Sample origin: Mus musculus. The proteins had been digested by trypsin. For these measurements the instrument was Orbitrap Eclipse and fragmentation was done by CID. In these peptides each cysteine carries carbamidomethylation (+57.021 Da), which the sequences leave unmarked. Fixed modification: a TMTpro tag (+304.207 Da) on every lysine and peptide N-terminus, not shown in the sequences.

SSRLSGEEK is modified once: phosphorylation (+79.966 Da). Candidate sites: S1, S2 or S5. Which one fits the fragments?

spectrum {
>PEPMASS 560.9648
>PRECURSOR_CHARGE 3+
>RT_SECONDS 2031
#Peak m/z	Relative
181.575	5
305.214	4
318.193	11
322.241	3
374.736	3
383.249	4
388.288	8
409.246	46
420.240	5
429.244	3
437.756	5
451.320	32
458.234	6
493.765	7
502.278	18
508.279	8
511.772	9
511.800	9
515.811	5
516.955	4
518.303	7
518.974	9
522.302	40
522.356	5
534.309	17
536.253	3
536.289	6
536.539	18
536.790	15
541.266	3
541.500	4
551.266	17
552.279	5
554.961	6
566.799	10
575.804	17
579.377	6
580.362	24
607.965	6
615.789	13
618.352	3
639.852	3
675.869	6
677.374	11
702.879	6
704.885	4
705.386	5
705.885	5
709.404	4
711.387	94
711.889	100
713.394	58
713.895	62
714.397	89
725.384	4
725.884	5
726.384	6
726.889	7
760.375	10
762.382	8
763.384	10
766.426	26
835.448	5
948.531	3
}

On the basis of b3++ at 318.193 and b4++ at 374.736, the site that fits is S5, not S2. Take b3++ at 318.193 and b4++ at 374.736: this evidence fits S5 and not S1. The position is S5, as in SSRLS(+79.97)GEEK.

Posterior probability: 0.99
Peak assignments: 451.320 = y1+, 580.362 = y2+, 709.404 = y3+, 766.426 = y4+, 318.193 = b3++, 374.736 = b4++, 458.234 = b5++, 551.266 = b7++, 615.789 = b8++, 835.448 = y5-H3PO4+, 948.531 = y6-H3PO4+, 618.352 = b3-NH3+, 409.246 = b5-H3PO4++, 437.756 = b6-H3PO4++, 502.278 = b7-H3PO4++, 566.799 = b8-H3PO4++, 554.961 = prec-H2O+++, 305.214 = cleaved tag